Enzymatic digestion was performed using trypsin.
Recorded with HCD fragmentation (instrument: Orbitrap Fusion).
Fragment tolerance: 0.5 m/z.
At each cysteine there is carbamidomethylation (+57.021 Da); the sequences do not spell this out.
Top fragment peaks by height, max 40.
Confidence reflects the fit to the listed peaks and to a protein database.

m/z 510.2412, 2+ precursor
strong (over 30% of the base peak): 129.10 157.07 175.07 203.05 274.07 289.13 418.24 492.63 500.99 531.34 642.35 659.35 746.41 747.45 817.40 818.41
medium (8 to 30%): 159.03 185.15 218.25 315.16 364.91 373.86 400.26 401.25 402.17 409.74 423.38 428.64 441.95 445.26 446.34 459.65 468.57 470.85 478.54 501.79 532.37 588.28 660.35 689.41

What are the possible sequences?
SDASQIENR, probability 99%

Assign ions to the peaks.
157.07 is y1-H2O, 175.07 is y1 or a2, 185.15 is b2-H2O, 203.05 is b2, 274.07 is b3, 289.13 is y2, 373.86 is y6++, 400.26 is y3-H2O or y7-H2O++, 418.24 is y3, 500.99 is parent-H2O++, 531.34 is y4, 532.37 is y4 iso1, 659.35 is y5, 660.35 is y5 iso1, 746.41 is y6, 747.45 is y6 iso1, 817.40 is y7

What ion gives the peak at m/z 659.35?
The peak at m/z 659.35 comes from y5, that is, the last 5 residues (QIENR), charge 1+.

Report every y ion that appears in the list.
y2, y3, y4, y5, y6 and y7.

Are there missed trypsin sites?
Zero missed sites.

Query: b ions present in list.
b2 and b3.